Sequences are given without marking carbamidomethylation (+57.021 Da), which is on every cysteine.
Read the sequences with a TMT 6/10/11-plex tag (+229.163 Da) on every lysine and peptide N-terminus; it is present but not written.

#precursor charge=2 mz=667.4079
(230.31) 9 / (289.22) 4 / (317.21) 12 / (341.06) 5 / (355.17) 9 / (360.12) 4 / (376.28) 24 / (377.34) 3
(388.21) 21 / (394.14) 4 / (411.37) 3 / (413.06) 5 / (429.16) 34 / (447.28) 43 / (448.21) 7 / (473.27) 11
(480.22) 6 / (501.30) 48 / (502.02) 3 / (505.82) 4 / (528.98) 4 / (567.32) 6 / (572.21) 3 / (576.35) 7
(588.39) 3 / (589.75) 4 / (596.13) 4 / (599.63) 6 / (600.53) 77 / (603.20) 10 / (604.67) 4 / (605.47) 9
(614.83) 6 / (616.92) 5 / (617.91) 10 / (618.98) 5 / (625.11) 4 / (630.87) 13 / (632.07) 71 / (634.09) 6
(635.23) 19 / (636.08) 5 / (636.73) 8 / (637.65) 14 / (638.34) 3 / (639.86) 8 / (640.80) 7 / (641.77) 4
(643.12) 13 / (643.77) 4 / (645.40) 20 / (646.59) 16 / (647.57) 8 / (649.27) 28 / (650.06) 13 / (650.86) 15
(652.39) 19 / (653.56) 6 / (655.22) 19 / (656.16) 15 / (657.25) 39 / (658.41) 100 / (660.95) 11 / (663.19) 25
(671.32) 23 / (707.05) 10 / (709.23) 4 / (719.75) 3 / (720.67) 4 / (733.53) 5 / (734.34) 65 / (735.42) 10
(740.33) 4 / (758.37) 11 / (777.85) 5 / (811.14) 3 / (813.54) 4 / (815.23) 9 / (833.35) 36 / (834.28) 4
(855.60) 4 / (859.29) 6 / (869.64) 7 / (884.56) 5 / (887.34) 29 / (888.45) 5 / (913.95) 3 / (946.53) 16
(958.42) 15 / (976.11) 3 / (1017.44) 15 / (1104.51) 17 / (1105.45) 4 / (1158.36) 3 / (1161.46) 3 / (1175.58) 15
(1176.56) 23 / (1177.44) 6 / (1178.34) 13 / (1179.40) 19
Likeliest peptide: SALVASEAK
Confidence: 99%
Alternatives: none found
Modifications: only the fixed ones
Error: -0.5 ppm
Share of listed intensity explained: 49%
From protein: GIT ArfGAP 2 (Git2, E9PVA6)
Residues: 435-443
Neutral mass: 1332.801 Da
Residues the ladder does not order: none
What each peak is:
- 289.22: a_1
- 317.21: b_1
- 360.12: a_2
- 376.28: y_1
- 377.34: y_1 isotope
- 388.21: b_2
- 429.16: y_2-H2O
- 447.28: y_2
- 448.21: y_2 isotope
- 473.27: a_3
- 501.30: b_3
- 576.35: y_3
- 600.53: b_4
- 658.41: precursor-H2O²⁺
- 663.19: y_4
- 671.32: b_5
- 734.34: y_5
- 735.42: y_5 isotope
- 740.33: b_6-H2O
- 758.37: b_6
- 833.35: y_6
- 834.28: y_6 isotope
- 887.34: b_7
- 888.45: b_7 isotope
- 946.53: y_7
- 958.42: b_8
- 1017.44: y_8

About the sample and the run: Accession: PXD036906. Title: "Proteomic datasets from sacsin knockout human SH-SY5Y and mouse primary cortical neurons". The sample under study is from Mus musculus. Digestion was done with trypsin. Fragmented using CID. Fragment tolerance: 0.5 m/z.